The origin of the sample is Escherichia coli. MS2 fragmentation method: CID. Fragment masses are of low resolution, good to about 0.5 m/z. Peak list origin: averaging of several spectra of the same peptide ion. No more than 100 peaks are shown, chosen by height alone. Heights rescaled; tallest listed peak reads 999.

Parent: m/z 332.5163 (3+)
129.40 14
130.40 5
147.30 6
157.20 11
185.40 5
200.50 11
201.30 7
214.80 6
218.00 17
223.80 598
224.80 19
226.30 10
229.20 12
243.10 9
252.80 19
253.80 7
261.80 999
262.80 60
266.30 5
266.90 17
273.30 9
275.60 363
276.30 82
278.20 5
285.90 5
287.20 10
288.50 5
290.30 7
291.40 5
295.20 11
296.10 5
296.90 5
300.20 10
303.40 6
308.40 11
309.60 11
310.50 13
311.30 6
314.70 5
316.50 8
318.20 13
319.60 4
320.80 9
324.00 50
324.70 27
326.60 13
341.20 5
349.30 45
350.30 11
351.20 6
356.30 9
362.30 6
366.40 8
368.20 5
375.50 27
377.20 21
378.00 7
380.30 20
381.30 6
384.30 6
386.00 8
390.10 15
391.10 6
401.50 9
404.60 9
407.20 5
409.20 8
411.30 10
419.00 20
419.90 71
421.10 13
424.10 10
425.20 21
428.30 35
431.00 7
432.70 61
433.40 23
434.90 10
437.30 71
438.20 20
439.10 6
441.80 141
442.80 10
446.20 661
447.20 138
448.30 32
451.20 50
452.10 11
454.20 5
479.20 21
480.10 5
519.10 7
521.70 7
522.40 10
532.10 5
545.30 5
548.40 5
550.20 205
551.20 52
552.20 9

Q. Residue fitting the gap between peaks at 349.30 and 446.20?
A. Here the gap is 96.90, a match for proline (P) with its residue mass of 97.05.

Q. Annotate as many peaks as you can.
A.
  349.30 y3 +MAK
  446.20 y4 +P
  223.80 y4 2+
  377.20 y7 2+ +HAV
  441.80 y8 2+ +E
  380.30 b3 +LEH
  451.20 b4 +A
  550.20 b5 +V
  275.60 b5 2+
  425.20 b8 2+ +PMA
  350.30 y3 M+1
  381.30 b3 M+1
  447.20 y4 M+1
  452.10 b4 M+1
  551.20 b5 M+1

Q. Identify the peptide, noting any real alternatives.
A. LEHAVPMAK
Certainty: 99%

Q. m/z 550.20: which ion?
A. m/z 550.20 is assigned as b5, that is, the first 5 residues (LEHAV), charge 1+.

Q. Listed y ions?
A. y3, y4, y7 and y8.